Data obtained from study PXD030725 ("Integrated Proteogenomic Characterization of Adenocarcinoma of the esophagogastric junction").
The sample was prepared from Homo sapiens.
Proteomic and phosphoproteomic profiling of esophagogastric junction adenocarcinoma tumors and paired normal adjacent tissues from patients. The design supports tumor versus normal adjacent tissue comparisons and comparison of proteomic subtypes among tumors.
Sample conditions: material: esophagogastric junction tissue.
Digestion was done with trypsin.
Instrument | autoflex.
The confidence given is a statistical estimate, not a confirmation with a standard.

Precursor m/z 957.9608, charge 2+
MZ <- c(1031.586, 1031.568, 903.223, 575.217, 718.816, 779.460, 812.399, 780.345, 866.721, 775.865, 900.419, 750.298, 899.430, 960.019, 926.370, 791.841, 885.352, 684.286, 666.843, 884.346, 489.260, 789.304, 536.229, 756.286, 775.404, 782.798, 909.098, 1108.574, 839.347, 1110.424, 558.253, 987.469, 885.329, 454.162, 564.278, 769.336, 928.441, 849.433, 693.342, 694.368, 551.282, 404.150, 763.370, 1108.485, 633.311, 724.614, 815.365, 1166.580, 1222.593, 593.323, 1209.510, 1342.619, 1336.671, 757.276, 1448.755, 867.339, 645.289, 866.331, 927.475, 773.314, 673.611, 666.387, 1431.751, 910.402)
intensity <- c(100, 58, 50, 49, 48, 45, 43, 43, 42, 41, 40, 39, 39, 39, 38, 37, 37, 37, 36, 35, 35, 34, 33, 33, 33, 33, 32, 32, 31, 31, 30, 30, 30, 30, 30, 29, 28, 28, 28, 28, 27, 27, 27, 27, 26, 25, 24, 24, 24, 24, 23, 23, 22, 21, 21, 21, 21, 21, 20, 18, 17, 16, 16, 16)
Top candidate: TMADSSYQPEVLNILSF
Certainty: probable, 85%
Also possible: none found
Mods: none | Theoretical neutral mass: 1913.9081 Da | Mass error: -0.5 ppm | Bonds covered: 5 of 16 | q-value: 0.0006 | Precursor neutral mass: 1913.907 Da | Peptide ends: one end was not made by the enzyme
What each peak is:
1031.586 → y9
575.217 → b6-H2O
885.352 → b8 iso1
884.346 → b8
756.286 → b7
1110.424 → b10
593.323 → y5
1209.510 → b11
867.339 → b8-H2O iso1
866.331 → b8-H2O